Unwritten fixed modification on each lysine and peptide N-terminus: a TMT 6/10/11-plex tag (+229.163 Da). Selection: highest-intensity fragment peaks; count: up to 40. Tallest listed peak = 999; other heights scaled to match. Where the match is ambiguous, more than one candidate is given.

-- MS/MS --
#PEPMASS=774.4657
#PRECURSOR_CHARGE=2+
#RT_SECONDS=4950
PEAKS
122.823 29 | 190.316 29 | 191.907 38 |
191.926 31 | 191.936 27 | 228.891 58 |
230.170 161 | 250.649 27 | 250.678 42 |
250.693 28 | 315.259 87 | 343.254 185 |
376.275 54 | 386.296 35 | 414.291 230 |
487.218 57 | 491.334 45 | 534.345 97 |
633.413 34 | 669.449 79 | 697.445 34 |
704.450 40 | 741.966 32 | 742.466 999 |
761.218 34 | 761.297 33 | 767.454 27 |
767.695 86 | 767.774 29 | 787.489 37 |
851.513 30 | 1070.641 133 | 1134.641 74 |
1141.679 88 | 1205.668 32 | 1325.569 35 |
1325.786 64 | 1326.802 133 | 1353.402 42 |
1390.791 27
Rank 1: IAPSVM[Oxidation]AVGTK
Estimated confidence: very high, 99%
Lower-ranked matches: none close
Modifications: oxidation on M6
Elemental formula: C63[13C]8H124N14[15N]2O19S
Monoisotopic mass: 1546.9158 Da
Annotation: y(1) at 376.275; y(3) at 534.345; y(4) at 633.413; y(5) at 704.450; y(9) at 1134.641; y(10) at 1205.668; b(1) at 343.254; b(2) at 414.291; b(5) at 697.445; y(6)-CH4SO at 787.489; y(9)-CH4SO at 1070.641; y(10)-CH4SO at 1141.679; b(7)-CH4SO at 851.513; a(1) at 315.259; a(2) at 386.296; a(5) at 669.449; precursor-CH4SO++ at 742.466; tag ion at 230.170

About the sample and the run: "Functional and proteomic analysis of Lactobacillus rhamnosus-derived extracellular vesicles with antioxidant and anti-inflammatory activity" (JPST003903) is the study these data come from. Sample organism: Lacticaseibacillus rhamnosus. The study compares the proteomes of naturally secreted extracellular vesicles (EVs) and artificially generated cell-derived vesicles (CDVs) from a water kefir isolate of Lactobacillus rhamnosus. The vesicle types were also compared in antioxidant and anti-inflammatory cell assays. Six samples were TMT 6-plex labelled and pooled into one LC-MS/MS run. The proteins had been digested by trypsin. Note that fragmentation was by HCD.